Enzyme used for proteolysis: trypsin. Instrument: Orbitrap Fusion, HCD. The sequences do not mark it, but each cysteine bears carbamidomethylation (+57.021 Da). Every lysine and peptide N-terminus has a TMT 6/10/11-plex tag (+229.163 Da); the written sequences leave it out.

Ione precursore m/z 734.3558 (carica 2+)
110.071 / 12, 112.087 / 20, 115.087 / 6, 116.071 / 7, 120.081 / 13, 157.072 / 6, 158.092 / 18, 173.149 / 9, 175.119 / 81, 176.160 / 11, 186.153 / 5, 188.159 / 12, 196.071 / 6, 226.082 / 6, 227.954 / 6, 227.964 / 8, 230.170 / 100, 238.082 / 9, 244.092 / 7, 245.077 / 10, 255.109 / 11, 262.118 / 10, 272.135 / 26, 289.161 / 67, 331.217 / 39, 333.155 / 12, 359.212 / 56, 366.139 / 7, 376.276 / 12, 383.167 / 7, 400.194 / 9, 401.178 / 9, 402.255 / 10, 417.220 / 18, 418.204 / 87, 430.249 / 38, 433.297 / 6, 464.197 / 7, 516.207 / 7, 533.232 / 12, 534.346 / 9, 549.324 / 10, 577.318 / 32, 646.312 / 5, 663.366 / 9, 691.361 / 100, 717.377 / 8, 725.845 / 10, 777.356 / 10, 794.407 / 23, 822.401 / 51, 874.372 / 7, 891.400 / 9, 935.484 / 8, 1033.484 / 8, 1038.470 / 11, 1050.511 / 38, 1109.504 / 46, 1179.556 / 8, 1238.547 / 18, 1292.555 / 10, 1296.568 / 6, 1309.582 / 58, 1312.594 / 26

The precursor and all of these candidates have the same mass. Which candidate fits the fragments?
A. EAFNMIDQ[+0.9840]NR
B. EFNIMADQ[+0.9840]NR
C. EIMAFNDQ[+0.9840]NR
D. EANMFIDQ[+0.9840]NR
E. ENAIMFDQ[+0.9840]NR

A, sequence EAFNMIDQ[+0.9840]NR. Matching the b and y ions to the spectrum gives 17 for A, 9 for B, 9 for C, 13 for D and 9 for E.

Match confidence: 99%
Ion assignments:
175.119 → y1
289.161 → y2
418.204 → y3
533.232 → y4
646.312 → y5
777.356 → y6
891.400 → y7
1038.470 → y8
1109.504 → y9
359.212 → b1
430.249 → b2
577.318 → b3
691.361 → b4
822.401 → b5
935.484 → b6
1050.511 → b7
1179.556 → b8
158.092 → y1-NH3
272.135 → y2-NH3
400.194 → y3-H2O
401.178 → y3-NH3
516.207 → y4-NH3
874.372 → y7-NH3
1033.484 → b7-NH3
331.217 → a1
402.255 → a2
549.324 → a3
663.366 → a4
794.407 → a5
725.845 → parent-NH3++
244.092 → int Q[+0.9840]N
245.077 → int DQ[+0.9840]
262.118 → int FN
333.155 → int AFN
464.197 → int AFNM
112.087 → imm(R-NH3)
120.081 → imm(F)
230.170 → tag ion